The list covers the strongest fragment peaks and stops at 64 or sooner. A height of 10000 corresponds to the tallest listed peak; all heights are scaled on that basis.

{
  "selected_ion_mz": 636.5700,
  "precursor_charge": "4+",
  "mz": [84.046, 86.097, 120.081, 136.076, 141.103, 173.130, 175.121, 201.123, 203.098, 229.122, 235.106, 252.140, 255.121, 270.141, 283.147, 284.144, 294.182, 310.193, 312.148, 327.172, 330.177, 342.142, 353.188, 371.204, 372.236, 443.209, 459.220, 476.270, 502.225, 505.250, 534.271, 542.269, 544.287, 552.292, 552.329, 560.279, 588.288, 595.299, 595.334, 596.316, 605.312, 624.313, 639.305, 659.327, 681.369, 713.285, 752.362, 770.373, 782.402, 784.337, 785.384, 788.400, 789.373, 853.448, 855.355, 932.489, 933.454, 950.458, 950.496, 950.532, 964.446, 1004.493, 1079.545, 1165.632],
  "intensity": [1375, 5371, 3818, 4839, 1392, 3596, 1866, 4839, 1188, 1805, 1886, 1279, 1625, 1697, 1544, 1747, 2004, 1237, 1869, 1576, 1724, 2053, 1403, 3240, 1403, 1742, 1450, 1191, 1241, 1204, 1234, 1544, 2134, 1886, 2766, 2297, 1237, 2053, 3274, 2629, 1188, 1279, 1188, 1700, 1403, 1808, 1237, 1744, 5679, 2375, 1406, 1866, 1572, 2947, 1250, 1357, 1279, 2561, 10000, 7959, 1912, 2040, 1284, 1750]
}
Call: TVSGNTVEYALTDLEPATEYTLR 0.90
PTMs: none
Chemical formula: C111H175N27O41
Calculated mass: 2542.2439 Da
Intensity explained: 39%
Source protein: Tenascin (TNC, P24821)
Protein's organism: Homo sapiens
Order taken from the database: T1-V2, S3-N5, T6-V7, E8-L14, E19-L22
Peak assignments: y8 950.496, y6 782.402, immonium L/I 86.097, immonium Y 136.076, b2 201.123, a2 173.130, y7 853.448, y1 175.121, y14-NH3²⁺ 788.400, b8-H2O 770.373, b7 659.327, b3-H2O 270.141, b4-H2O 327.172, b5 459.220, y5 681.369, immonium E-H2O 84.046, y8-H2O 932.489, y9 1079.545, y8-NH3 933.454

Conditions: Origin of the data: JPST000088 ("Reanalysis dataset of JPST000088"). The sample was prepared from Homo sapiens. Human dermal fibroblast proteome digested, analysed without prefractionation on a two-meter-long monolithic silica C18 capillary column coupled to a TripleTOF 5600; searched with ProteinPilot, X!Tandem and Comet at 1% FDR. The peptides result from digestion with trypsin. Instrument = TripleTOF 5600.